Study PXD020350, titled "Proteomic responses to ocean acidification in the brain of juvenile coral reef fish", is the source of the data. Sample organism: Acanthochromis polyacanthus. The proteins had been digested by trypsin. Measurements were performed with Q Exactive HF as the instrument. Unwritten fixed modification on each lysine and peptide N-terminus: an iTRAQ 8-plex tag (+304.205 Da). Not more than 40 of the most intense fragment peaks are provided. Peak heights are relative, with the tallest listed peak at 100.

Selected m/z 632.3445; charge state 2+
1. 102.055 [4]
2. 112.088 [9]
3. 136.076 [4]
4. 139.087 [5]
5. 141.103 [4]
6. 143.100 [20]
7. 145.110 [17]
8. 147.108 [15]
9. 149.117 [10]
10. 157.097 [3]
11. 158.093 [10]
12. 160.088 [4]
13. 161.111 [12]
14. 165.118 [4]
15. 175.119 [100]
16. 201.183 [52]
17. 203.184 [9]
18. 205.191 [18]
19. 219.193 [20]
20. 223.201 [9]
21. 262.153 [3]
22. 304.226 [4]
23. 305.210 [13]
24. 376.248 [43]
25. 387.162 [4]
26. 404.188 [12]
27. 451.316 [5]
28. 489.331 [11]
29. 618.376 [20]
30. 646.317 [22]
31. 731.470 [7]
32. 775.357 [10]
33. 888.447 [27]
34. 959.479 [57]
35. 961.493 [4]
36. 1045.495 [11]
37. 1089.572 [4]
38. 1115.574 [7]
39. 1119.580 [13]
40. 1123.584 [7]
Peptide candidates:
#1 ALELENDR [0.99]
PTMs: only the fixed ones
Formula: C46[13C]7H90N15[15N]O19
Theoretical neutral mass: 1262.6773 Da
Mass error: -2.3 ppm
Backbone bonds with an ion: 6 of 7
Protein: Lamin B2 (A0A3Q1FU67)
Taxon: Acanthochromis polyacanthus
Observed mass: 1262.674 Da
Residues whose order the peaks leave open: N6-D7
Peak annotations: 102.055 Imm-E; 112.088 Imm-R-NH3; 158.093 y1-NH3; 175.119 y1; 305.210 whole tag; 376.248 b1; 387.162 y3-NH3; 404.188 y3; 489.331 b2; 618.376 b3; 646.317 y5; 731.470 b4; 775.357 y6; 888.447 y7; 1089.572 b7